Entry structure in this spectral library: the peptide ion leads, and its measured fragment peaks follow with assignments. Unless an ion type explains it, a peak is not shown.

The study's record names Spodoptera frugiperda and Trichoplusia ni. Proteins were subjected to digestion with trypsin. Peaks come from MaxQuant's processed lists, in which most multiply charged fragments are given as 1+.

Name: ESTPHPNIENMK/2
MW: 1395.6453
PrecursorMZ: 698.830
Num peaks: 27
110.07 24 imm H
129.10 32 y_1-H2O
130.09 22 y_1-NH3
147.11 31 y_1
199.07 14 b_2-H2O
207.12 30 int PH-CO
212.10 9 int PN
235.12 51 int PH
278.15 14 y_2
300.12 8 b_3-H2O
325.19 8 int PNI
392.20 15 y_3
521.24 9 y_4
534.23 12 b_5-H2O
552.24 10 b_5
568.27 9 int PNIEN
634.32 7 y_5
828.39 9 y_7-NH3
845.42 100 y_7
858.41 7 b_8-H2O
964.46 11 y_8-H2O
982.48 20 y_8
987.45 7 b_9-H2O
1005.46 8 b_9
1079.53 25 y_9
1101.49 10 b_10-H2O
1119.51 9 b_10
Confidence: 0.99

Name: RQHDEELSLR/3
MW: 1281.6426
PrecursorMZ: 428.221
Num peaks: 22
110.07 94 imm H
112.09 10 imm R-NH3
158.09 14 y_1-NH3
173.13 13 int LS-CO
175.12 60 y_1
201.12 17 int LS
211.62 29 b_3²⁺
217.08 10 int DE-CO
245.08 10 int DE
285.17 24 b_2
375.23 42 y_3
394.23 12 a_3
422.22 28 b_3
488.32 36 y_4
537.25 100 b_4
617.36 22 y_5
638.30 13 a_5
666.30 35 b_5
746.40 14 y_6
767.34 10 a_6
795.34 21 b_6
861.43 11 y_7
Confidence: 0.99

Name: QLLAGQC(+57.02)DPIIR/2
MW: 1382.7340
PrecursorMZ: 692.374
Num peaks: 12
175.12 35 y_1
214.16 40 a_2
224.14 20 b_2-H2O
242.15 24 b_2
338.21 20 b_3-NH3
355.23 18 b_3
481.31 10 y_4-NH3
498.34 100 y_4
773.40 12 y_6
958.48 34 y_8
1029.51 34 y_9
1142.60 25 y_10
Confidence: 0.99

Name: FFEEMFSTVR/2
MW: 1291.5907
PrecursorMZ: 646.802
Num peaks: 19
120.08 100 imm F
158.09 4 y_1-NH3
175.12 24 y_1
201.12 4 int TV
249.12 4 int FE-CO
259.09 4 int EE
267.15 47 a_2
277.12 8 int FE
295.14 12 b_2
406.16 4 int FEE
424.19 3 b_3
462.27 10 y_4
609.34 15 y_5
740.38 17 y_6
851.41 3 y_7-H2O
869.42 21 y_7
980.45 7 y_8-H2O
998.46 37 y_8
1145.53 6 y_9
Confidence: 0.99

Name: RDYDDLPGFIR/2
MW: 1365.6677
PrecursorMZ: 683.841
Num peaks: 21
120.08 18 imm F
136.08 8 imm Y
155.08 4 int PG
158.09 6 y_1-NH3
175.12 29 y_1
271.17 5 y_2-NH3
272.14 6 b_2
533.20 5 b_4-NH3
550.23 14 b_4
572.32 5 y_5-NH3
589.35 9 y_5
648.23 9 b_5-NH3
665.25 32 b_5
702.43 36 y_6
778.33 9 b_6
817.46 12 y_7
932.41 9 b_8
1051.49 5 a_9
1079.48 9 b_9
1095.54 12 y_9
1366.67 100 parent
Confidence: 0.99